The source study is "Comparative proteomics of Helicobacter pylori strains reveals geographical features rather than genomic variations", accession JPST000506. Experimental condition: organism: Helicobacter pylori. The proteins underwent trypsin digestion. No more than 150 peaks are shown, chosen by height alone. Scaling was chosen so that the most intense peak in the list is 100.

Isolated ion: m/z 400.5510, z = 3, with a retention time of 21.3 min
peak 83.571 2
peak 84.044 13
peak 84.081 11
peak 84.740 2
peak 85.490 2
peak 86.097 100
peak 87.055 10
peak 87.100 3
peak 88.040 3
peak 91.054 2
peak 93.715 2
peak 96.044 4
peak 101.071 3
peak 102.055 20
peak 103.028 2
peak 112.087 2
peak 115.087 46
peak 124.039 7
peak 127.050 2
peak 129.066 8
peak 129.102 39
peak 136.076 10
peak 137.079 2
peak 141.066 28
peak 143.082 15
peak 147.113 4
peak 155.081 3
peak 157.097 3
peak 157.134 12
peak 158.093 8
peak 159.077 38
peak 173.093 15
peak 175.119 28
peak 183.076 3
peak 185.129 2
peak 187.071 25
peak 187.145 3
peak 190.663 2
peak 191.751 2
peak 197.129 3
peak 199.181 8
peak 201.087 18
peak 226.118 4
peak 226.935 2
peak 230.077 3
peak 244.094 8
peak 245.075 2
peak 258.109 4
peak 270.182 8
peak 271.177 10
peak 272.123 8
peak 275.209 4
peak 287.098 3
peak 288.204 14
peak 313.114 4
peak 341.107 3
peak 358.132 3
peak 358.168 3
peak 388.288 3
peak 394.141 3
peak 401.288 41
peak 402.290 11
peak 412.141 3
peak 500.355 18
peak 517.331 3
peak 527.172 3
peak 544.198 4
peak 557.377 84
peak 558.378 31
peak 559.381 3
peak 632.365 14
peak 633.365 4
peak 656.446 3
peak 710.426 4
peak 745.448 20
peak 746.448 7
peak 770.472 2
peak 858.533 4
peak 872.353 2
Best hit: GEAGDNVGVLLR
Est. probability: 99%
Also possible: none
Mods: none | Calculated monoisotopic mass: 1198.6306 Da | Precursor mass error: +0.5 ppm | Explained intensity: 62% | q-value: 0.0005 | Organism: Helicobacter pylori | Neutral mass: 1198.631 Da | Order not shown by the fragments: G1-E2, G4-N6, V9-L10
Interpreted peaks:
- 84.04: Imm-E-H2O
- 86.10: Imm-L/I
- 87.06: Imm-N
- 87.10: Imm-L/I M+1
- 88.04: Imm-D
- 101.07: AG-CO internal
- 102.06: Imm-E
- 112.09: Imm-R-NH3
- 129.07: AG internal
- 129.10: VG-CO internal
- 157.10: VG internal
- 158.09: y1-NH3
- 159.08: a2
- 173.09: EA-CO internal
- 175.12: y1
- 183.08: EA-H2O internal
- 187.07: b2
- 201.09: EA internal
- 230.08: DN internal
- 244.09: AGD internal
- 258.11: b3
- 270.18: GVL internal
- 271.18: y2-NH3
- 287.10: GDN internal
- 288.20: y2
- 500.36: y4
- 527.17: b6-NH3
- 544.20: b6
- 557.38: y5
- 558.38: y5 M+1
- 559.38: y5 M+2
- 656.45: y6